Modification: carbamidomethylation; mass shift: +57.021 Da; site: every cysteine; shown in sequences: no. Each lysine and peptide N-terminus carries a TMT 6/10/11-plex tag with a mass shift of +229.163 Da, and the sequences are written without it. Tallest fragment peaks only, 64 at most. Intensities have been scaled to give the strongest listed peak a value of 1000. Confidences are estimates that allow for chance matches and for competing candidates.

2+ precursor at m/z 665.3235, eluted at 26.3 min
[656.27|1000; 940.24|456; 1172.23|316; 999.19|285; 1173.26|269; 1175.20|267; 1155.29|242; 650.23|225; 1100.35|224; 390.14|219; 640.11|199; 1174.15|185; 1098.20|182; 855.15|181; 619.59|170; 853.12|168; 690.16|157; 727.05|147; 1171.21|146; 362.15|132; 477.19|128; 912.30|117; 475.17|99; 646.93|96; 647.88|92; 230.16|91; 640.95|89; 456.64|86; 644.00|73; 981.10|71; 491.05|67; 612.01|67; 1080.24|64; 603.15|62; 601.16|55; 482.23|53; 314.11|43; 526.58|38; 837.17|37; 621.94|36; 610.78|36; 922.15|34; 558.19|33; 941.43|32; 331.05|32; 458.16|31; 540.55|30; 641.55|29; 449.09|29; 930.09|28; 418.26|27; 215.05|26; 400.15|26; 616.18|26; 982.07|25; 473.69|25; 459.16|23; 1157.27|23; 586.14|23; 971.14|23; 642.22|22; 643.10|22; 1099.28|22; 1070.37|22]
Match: CSYSQGSVGR [firm, 99%]
Elemental formula: C51[13C]4H89N16[15N]O19S
Matched intensity: 62%
Backbone bonds with an ion: 9 of 9
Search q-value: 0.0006
Source protein: Putative E3 ubiquitin-protein ligase UBR7 (Ubr7, Q8BU04)
Organism: Mus musculus
Measured neutral mass: 1328.632 Da
Peak identities:
p-H2O 2+: 656.27
y_9: 940.24
b_7: 999.19
b_9: 1155.29
b_1: 390.14
b_3: 640.11
b_8: 1098.20
b_5: 855.15
y_8: 853.12
y_7: 690.16
b_4: 727.05
a_1: 362.15
b_2: 477.19
b_6: 912.30
y_5: 475.17
b_3 isotope: 640.95
b_7-H2O: 981.10
a_3: 612.01
b_8-H2O: 1080.24
y_6: 603.15
y_3-NH3: 314.11
b_5-H2O: 837.17
b_3-H2O: 621.94
y_9-H2O: 922.15
y_9 isotope: 941.43
y_3: 331.05
y_5-NH3: 458.16
a_2: 449.09
y_2-NH3: 215.05
y_4-H2O: 400.15
b_7-H2O isotope: 982.07
y_6-NH3: 586.14
b_8 isotope: 1099.28
a_8: 1070.37

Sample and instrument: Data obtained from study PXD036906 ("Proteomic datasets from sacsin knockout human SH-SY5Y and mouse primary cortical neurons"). The origin of the sample is Mus musculus. For digestion, trypsin was used. The fragmentation method was CID. MS2 resolution: low (0.5 m/z tolerance).